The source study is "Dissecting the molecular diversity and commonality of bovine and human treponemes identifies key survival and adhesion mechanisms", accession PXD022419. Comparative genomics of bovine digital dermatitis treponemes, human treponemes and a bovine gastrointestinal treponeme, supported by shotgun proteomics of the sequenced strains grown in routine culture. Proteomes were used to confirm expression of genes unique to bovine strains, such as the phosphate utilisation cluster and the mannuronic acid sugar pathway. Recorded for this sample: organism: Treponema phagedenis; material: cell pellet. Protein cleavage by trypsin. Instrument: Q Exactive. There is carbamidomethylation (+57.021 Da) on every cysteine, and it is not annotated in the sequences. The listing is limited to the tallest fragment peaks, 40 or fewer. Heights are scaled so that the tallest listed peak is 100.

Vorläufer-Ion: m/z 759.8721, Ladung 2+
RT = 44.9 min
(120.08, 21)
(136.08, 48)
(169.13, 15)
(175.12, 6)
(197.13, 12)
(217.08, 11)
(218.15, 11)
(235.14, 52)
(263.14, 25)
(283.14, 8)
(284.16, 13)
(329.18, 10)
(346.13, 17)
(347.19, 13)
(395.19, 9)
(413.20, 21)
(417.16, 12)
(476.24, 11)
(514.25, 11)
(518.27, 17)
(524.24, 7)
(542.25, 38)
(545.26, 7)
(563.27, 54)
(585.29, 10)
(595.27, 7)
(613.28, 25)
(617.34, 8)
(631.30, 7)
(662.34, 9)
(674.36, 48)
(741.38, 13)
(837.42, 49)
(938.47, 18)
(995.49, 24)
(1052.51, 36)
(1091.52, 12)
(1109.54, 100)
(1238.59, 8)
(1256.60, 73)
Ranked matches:
* VYFGGGTYGVNAASR | high
Modified residues: none
Formula: C68H99N19O21
Matched intensity: 67%
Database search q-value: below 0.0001
Residues the ladder does not order: V1-Y2, N11-S14
Assignments:
* 120.08 = imm F
* 136.08 = imm Y
* 175.12 = y1
* 235.14 = a2
* 263.14 = b2
* 518.27 = y5
* 563.27 = b6-H2O
* 617.34 = y6
* 674.36 = y7
* 837.42 = y8
* 938.47 = y9
* 995.49 = y10
* 1052.51 = y11
* 1091.52 = y12-H2O
* 1109.54 = y12
* 1238.59 = y13-H2O
* 1256.60 = y13